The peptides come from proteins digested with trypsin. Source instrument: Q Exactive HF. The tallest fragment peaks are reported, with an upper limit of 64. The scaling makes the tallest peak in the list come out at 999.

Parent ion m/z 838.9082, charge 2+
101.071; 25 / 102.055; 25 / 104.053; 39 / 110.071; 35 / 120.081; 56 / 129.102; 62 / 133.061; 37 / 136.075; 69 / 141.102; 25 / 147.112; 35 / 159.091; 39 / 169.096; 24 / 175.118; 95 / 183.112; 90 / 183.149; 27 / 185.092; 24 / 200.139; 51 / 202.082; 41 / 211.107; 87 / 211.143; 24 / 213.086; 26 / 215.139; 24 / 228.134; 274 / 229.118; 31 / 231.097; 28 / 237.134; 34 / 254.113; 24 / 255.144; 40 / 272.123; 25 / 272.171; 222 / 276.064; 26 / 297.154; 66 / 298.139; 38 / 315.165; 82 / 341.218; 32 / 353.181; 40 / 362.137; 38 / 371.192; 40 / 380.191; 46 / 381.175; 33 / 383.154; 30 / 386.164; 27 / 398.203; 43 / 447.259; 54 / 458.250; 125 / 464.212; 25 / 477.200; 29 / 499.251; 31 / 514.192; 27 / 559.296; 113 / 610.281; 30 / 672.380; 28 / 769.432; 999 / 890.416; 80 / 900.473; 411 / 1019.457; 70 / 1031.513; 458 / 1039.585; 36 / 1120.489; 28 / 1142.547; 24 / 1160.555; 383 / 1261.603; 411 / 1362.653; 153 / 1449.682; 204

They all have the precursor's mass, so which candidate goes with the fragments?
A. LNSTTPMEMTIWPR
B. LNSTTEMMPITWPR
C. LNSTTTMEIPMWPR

Result: B, LNSTTEMMPITWPR.

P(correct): 99%
Labelled peaks: 175.118 y1 | 272.171 y2 | 458.250 y3 | 559.296 y4 | 672.380 y5 | 769.432 y6 | 900.473 y7 | 1031.513 y8 | 1160.555 y9 | 1261.603 y10 | 1362.653 y11 | 1449.682 y12 | 228.134 b2 | 315.165 b3 | 255.144 y2-NH3 | 1142.547 y9-H2O | 211.107 b2-NH3 | 297.154 b3-H2O | 298.139 b3-NH3 | 398.203 b4-H2O | 499.251 b5-H2O | 200.139 a2 | 183.149 int(PI-CO) | 202.082 int(NS) | 211.143 int(PI) | 213.086 int(TE-H2O) | 215.139 int(IT) | 231.097 int(TE) | 362.137 int(TEM) | 102.055 immonium E | 104.053 immonium M | 159.091 immonium W